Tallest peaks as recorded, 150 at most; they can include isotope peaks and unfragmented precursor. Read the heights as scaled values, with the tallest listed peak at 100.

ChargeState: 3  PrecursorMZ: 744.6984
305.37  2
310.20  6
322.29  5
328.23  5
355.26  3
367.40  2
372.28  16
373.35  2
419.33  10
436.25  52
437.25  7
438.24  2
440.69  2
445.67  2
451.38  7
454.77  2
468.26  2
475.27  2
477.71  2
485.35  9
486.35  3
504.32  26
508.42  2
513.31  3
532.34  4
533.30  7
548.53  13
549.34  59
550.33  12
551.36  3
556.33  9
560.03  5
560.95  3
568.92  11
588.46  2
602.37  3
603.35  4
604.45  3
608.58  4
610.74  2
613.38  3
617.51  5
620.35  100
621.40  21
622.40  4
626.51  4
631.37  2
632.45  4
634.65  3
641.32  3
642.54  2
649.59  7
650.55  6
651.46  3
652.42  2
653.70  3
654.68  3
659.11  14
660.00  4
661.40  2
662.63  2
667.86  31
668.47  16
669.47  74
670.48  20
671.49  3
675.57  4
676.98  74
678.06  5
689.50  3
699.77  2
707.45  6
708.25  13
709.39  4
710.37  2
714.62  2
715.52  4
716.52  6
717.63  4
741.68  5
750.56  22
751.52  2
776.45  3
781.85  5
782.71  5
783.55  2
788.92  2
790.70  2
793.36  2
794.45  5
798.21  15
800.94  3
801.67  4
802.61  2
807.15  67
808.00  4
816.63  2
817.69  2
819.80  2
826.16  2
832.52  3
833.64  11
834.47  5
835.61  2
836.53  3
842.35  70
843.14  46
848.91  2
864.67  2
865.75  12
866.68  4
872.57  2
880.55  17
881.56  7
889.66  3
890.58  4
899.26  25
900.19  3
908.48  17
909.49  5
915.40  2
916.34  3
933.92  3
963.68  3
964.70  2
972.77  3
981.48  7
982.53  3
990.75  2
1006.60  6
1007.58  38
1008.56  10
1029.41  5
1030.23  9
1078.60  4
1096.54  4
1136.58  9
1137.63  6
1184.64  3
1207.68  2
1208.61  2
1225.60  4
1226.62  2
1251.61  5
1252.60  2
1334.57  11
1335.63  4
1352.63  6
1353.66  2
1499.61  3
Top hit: [+304.2054]-NNSSSNVEDTFIALNM[+15.9949]R 99%
Modifications: an iTRAQ 8-plex tag on the N-terminus and oxidation on M16
Calculated mass: 2231.0795 Da
Mass error: -2.8 ppm
Intensity explained: 57%
Bond coverage: 13 of 16
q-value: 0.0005
Protein match: Nuclear pore complex protein Nup98-Nup96 (Nup98, P49793)
Observed mass: 2231.073 Da
Residues the ladder does not order: I12-A13, M16-R17
Annotation:
322.29,y2
436.25,y3
549.34,y4
880.55,y7
981.48,y8
1096.54,y9
1225.60,y10
613.38,y10^2
419.33,b1
533.30,b2
707.45,b4
794.45,b5
908.48,b6
1007.58,b7
504.32,b7^2
1136.58,b8
568.92,b8^2
1251.61,b9
1352.63,b10
676.98,b10^2
750.56,b11^2
842.35,b13^2
899.26,b14^2
776.45,b5-18
1334.57,b10-18
667.86,b10-18^2
833.64,b13-18^2
620.35,y5 or b3
798.21,b12-18^2 or y14-18^2
807.15,y14^2 or b12^2
437.25,y3 13C
550.33,y4 13C
881.56,y7 13C
909.49,b6 13C
982.53,y8 13C
1008.56,b7 13C
1137.63,b8 13C
1226.62,y10 13C
1252.60,b9 13C
1353.66,b10 13C

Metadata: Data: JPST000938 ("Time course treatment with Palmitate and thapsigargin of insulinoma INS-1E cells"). The sample material stems from Rattus rattus. Sample details: material: INS-1E insulinoma cells; strain: INS-1E. Enzymatic digestion was performed using trypsin. Fragmentation was carried out by CID, with LTQ Orbitrap Velos as the instrument. Fragment masses are of low resolution, good to about 0.5 m/z.